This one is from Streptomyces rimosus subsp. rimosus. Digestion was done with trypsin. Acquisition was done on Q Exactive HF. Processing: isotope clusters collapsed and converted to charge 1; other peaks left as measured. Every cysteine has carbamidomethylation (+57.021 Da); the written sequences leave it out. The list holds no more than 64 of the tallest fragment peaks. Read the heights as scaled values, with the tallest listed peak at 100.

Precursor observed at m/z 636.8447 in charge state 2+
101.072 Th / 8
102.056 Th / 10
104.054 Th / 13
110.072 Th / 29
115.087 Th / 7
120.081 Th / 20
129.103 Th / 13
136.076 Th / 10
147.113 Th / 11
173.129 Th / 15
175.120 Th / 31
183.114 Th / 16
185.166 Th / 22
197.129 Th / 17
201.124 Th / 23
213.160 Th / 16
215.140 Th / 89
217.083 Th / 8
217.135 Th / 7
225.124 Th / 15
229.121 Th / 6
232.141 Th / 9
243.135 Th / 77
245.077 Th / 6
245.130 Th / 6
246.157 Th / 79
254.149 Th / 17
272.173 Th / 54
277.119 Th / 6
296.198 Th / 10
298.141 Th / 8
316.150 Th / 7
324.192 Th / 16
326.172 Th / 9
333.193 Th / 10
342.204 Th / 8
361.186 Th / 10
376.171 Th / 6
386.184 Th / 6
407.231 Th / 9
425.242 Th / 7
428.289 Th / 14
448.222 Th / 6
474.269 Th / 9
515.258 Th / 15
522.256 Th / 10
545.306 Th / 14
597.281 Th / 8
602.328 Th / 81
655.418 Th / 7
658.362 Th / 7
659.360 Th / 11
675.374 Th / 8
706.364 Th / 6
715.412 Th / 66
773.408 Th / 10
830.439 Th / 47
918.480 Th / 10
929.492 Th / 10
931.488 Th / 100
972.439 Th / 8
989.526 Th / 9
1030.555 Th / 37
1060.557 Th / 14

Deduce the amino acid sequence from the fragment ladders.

The precursor appears at m/z 636.8447 with charge 2+; its neutral mass is 1271.675 Da.

y ladder as read from the C-terminus, with water plus a proton (19.018) as the base:
y1 175.120: +156.102 = R
y2 246.157: +71.037 = A
y3 361.186: +115.029 = D
y4 474.269: +113.083 = L/I
y5 545.306: +71.037 = A
y6 602.328: +57.022 = G
y7 715.412: +113.084 = L/I
y8 830.439: +115.027 = D
y9 931.488: +101.049 = T
y10 1030.555: +99.067 = V
Final y -> MH+: 242.13 = possibly E + L/I, or K + N (order not shown)

b series | from N-terminus | start H+ (1.007):
b2 243.135: +242.128 = possibly E + L/I, or K + N (order not shown)
b3 342.204: +99.069 = V

What the steps support is <gap 242.128>VTDLGALDAR; they leave the rest open. Each L may be isoleucine.

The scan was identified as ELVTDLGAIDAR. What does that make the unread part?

242.128 Da is EL, whose residues add up to 242.127.
Its calculated mass is 1271.672 Da, and the precursor gives 1271.675.

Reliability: very high, 99%
Marked peaks:
mz,ion
102.06,a1
173.13,internal VT-CO
175.12,y1
183.11,internal VT-H2O
185.17,internal LV-CO
201.12,internal VT
213.16,internal LV
215.14,a2
217.08,internal TD
225.12,b2-H2O
229.12,internal DL
243.14,b2
246.16,y2
298.14,internal VTD-H2O
316.15,internal VTD
324.19,b3-H2O
342.20,b3
361.19,y3
425.24,b4-H2O
474.27,y4
545.31,y5
602.33,y6
715.41,y7
830.44,y8
931.49,y9
1030.56,y10